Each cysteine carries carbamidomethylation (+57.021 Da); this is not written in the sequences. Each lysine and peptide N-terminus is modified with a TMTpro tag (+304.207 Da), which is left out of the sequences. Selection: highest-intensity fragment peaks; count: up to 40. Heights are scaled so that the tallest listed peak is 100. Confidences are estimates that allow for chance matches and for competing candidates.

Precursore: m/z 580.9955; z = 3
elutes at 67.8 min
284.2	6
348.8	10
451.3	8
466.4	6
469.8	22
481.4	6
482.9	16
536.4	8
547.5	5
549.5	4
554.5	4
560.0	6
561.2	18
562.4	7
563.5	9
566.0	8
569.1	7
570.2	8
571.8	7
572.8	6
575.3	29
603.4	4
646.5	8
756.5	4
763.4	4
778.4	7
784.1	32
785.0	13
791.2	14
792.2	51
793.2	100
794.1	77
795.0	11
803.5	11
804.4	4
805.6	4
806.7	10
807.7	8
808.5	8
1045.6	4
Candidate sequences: {"QQLELEEVHRR": "99%"}
Modifications: only the fixed ones
Error: +2.5 ppm
Backbone bonds with an ion: 5 of 10
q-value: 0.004
Organism: Homo sapiens
Neutral mass: 1739.965 Da
Stretches of unproven order: Q1-Q2, L3-E4, L5-E6, V8-R10
Assigned peaks: y(4)++ (284.2) | y(5)++ (348.8) | y(3)-NH3+ (451.3) | y(7)++ (469.8) | b(2)+ (561.2) | b(2)+ iso1 (562.4) | precursor-H2O+++ (575.3) | b(10)++ (784.1) | b(4)+ (803.5) | b(4)+ iso1 (804.4) | b(6)+ (1045.6)

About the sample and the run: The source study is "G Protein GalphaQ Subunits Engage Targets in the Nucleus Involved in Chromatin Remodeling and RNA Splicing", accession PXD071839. organism=Homo sapiens. Conditions of this sample: strain: HEK293A; material: cells; extract: streptavidin pulldown of biotinylated proteins; multiplexed conditions: Galphaq(Q209L)-TurboID, Galphaq(wild type)-TurboID, TurboID-CaaX control. Enzyme: trypsin. MS2 spectra: CID, acquired on Orbitrap Fusion. Low-resolution MS/MS; allow 0.5 m/z on fragment masses.